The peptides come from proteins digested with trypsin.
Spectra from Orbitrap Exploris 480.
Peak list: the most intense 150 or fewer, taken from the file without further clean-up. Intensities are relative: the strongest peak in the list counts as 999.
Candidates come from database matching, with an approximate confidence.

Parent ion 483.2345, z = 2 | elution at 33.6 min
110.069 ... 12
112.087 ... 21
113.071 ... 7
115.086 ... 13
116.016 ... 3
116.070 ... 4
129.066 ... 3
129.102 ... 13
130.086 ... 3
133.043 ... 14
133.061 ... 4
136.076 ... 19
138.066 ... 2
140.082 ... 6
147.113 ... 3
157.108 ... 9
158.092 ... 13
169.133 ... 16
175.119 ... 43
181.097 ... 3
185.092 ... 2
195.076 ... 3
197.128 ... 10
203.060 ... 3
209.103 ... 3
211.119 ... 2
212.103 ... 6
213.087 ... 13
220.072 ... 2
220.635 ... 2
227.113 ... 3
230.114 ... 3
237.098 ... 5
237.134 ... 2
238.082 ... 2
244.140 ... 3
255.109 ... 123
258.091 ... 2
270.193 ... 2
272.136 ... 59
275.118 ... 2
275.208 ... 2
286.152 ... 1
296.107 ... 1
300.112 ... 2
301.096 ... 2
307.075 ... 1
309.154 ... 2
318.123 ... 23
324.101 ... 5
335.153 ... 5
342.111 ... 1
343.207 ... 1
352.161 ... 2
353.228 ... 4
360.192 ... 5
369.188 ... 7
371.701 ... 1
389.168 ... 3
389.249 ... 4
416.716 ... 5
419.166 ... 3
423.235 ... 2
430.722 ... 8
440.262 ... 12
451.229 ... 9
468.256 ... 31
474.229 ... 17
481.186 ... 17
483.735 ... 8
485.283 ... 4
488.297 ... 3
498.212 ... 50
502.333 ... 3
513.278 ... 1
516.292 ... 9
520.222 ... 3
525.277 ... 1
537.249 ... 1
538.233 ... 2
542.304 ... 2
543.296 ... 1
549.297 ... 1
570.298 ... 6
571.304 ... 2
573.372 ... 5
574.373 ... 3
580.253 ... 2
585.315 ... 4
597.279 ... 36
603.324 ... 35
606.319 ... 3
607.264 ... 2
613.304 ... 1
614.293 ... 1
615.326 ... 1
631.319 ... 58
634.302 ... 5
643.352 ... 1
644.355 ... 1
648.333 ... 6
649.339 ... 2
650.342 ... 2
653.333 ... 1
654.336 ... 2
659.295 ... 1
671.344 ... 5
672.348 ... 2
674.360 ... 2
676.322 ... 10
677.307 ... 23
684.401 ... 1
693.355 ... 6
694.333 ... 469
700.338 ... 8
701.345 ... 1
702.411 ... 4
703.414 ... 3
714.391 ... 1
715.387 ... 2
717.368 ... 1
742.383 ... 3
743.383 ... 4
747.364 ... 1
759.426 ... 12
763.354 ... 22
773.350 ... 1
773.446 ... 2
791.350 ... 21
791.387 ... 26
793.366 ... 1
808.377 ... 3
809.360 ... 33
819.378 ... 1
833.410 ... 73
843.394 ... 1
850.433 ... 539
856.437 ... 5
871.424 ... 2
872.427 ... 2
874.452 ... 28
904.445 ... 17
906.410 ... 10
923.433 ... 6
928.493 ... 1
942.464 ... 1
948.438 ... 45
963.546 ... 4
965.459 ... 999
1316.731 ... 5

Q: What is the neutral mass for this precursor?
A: Mass (neutral) 964.454 Da, computed as (m/z − 1.00728) × 2.

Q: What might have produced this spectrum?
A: DRPVYC(cam)R - confident

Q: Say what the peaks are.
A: 175.119 [y1], 335.153 [y2], 498.212 [y3], 597.279 [y4], 694.333 [y5], 850.433 [y6], 272.136 [b2], 369.188 [b3], 468.256 [b4], 631.319 [b5], 791.350 [b6], 157.108 [y1-H2O], 158.092 [y1-NH3], 318.123 [y2-NH3], 481.186 [y3-NH3], 580.253 [y4-NH3], 677.307 [y5-NH3], 833.410 [y6-NH3], 255.109 [b2-NH3], 352.161 [b3-NH3], 451.229 [b4-NH3], 613.304 [b5-H2O], 614.293 [b5-NH3], 244.140 [a2], 440.262 [a4], 603.324 [a5], 763.354 [a6], 474.229 [p-H2O++], 965.459 [p], 169.133 [PV-CO internal], 197.128 [PV internal], 296.107 [YC(cam)-CO internal], 324.101 [YC(cam) internal], 353.228 [RPV internal], 360.192 [PVY internal], 516.292 [RPVY internal], 520.222 [PVYC(cam) internal], 112.087 [immonium R-NH3], 133.043 [immonium C(cam)], 136.076 [immonium Y]

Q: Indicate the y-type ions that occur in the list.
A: y1, y2, y3, y4, y5 and y6.

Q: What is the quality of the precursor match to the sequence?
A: The calculated value is m/z 483.2347, and the resulting error is -0.5 ppm.

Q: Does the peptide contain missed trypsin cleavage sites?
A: Count: 0.

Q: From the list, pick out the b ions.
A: b2, b3, b4, b5 and b6.